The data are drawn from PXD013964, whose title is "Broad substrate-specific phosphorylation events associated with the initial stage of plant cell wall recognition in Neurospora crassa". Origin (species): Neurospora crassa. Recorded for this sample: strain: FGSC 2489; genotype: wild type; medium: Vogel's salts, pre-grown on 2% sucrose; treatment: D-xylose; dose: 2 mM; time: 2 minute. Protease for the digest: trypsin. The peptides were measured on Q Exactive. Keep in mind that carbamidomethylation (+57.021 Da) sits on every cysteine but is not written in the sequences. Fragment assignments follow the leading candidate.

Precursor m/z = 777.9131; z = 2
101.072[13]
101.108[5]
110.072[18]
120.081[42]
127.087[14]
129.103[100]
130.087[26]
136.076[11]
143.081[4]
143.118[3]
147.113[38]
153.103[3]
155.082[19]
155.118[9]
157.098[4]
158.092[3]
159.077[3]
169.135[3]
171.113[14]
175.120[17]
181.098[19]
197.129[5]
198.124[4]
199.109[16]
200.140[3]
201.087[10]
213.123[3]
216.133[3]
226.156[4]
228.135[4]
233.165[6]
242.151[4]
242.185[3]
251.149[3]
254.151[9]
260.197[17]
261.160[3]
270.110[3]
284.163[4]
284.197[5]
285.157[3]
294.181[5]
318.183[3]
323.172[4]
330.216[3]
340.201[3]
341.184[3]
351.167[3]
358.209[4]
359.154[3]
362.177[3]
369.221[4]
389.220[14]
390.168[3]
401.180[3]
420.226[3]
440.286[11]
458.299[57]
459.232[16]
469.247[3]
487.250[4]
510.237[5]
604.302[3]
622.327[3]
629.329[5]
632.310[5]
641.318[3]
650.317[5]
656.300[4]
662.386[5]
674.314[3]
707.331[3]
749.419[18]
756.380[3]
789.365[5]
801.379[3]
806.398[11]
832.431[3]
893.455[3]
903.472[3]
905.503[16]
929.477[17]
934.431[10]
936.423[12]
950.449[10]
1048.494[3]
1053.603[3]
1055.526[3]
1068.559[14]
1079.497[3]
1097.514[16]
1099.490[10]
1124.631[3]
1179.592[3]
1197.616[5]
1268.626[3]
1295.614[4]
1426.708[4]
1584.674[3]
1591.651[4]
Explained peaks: 147.11 y1 +K; 260.20 y2 +I; 458.30 y4 +PT; 662.39 y6 +GF; 749.42 y7 +S; 905.50 y9 +GV; 1068.56 y10 +Y; 1197.62 y11 +E; 1426.71 y14 +SAA; 216.13 b2 +KS; 358.21 b4 +AA; 487.25 b5 +E; 650.32 b6 +Y; 707.33 b7 +G; 806.40 b8 +V; 950.45 b10 +SG; 1097.51 b11 +F; 1295.61 b13 +PT; 129.10 y1-H2O; 130.09 y1-NH3; 242.19 y2-H2O; 440.29 y4-H2O; 1179.59 y11-H2O; 198.12 b2-H2O; 199.11 b2-NH3; 340.20 b4-H2O; 341.18 b4-NH3; 469.25 b5-H2O; 632.31 b6-H2O; 789.37 b8-NH3; 1079.50 b11-H2O; 101.11 a1; 143.08 internal-AA; 157.10 internal-GV; 159.08 internal-SA; 201.09 internal-AE; 359.15 internal-SAAE; 120.08 imm. F; 136.08 imm. Y
Rank 1: KSAAEYGVSGFPTIK
Confidence: secure
Lower-ranked matches: none found
Elemental formula: C71H111N17O22; Order not shown by the fragments: P12-T13